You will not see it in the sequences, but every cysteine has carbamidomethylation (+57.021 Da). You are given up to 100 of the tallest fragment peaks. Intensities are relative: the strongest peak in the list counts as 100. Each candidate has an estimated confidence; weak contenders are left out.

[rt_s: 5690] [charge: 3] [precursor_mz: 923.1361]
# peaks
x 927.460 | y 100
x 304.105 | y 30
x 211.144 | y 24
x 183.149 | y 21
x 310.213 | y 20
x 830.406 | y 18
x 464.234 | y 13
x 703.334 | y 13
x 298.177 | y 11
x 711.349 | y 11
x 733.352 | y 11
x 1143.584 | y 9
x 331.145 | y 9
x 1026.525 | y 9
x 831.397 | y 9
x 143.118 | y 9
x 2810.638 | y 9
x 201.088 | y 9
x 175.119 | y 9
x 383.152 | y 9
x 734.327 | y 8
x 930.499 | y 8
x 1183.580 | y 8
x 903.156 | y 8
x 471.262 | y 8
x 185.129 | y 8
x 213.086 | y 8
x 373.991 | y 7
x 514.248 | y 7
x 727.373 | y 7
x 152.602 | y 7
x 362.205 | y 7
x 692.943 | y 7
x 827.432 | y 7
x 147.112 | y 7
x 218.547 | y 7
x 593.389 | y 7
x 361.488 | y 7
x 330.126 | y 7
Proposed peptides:
1. EAEALLQSMGLTAESPIVPPPMSPSSK (confidence 90%)
Theoretical neutral mass: 2766.3820 Da
Mass error: +1.6 ppm
Cleavages seen: 9 of 26
Protein: Cytoplasmic dynein 1 intermediate chain 2 (DYNC1I2, Q0III3)
Protein positions: 59-85
Species: Bos taurus
Precursor neutral mass: 2766.386 Da
Residues whose order the peaks leave open: E1-A2, A4-L5, L6-L11, T12-I17, P21-S26
Peak assignments: 147.112 (y(1)+), 183.149 (int. PI-CO), 185.129 (int. AL), 201.088 (b(2)+), 211.144 (int. PI), 298.177 (int. SPI), 310.213 (int. PIV), 330.126 (b(3)+), 383.152 (b(4)-H2O+), 464.234 (y(9)++), 514.248 (b(5)+), 733.352 (y(7)+), 830.406 (y(8)+), 927.460 (y(9)+), 1026.525 (y(10)+), 1143.584 (b(11)+)

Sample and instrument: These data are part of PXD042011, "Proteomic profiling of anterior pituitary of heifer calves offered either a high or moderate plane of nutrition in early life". Taxon: Bos taurus. The proteins had been digested by trypsin. The spectra come from Q Exactive HF, and fragmentation was by HCD.